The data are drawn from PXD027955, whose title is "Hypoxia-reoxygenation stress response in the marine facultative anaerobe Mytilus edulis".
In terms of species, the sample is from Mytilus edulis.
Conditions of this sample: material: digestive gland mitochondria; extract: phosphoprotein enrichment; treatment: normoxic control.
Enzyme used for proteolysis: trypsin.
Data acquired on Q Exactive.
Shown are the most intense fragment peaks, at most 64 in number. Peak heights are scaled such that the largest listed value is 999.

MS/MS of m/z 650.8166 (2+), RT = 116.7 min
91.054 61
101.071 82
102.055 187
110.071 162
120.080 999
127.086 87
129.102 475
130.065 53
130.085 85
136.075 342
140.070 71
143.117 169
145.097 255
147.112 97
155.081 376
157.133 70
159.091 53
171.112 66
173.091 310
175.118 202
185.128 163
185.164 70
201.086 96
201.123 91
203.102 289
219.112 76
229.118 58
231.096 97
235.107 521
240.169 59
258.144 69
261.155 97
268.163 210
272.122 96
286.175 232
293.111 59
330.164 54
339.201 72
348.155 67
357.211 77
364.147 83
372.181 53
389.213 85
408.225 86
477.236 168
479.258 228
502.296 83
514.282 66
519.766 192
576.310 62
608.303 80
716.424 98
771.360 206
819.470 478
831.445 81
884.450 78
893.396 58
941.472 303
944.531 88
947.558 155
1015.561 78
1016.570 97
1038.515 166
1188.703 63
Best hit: DFPGIYEAFNK
Confidence in the match: 99%
Close rivals: none
PTMs: none | Calculated mass: 1299.6136 Da | Precursor error: +3.9 ppm | Matched intensity: 48% | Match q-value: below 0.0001 | Species: Mytilus edulis | Measured neutral mass: 1299.619 Da | Order not fixed by the main ion series: D1-F2
Peak labels: imm(F) 120.080, a(2) 235.107, y(1)-H2O 129.102, imm(Y) 136.075, y(8) 941.472, y(4) 479.258, int PGI 268.163, y(6) 771.360, y(9)(2+) 519.766, imm(E) 102.055, int IYEA 477.236, y(9) 1038.515, y(1) 147.112, y(2) 261.155, y(3) 408.225, y(1)-NH3 130.085, int YEA 364.147, y(5) 608.303, y(7) 884.450, int EAF 348.155, b(8) 893.396
Further peaks fit a co-eluting peptide: TAIAIDTIINQK (2+), giving b(2) 173.091, b(3) 286.175, b(4) 357.211, y(3) 389.213, y(4) 502.296, y(6) 716.424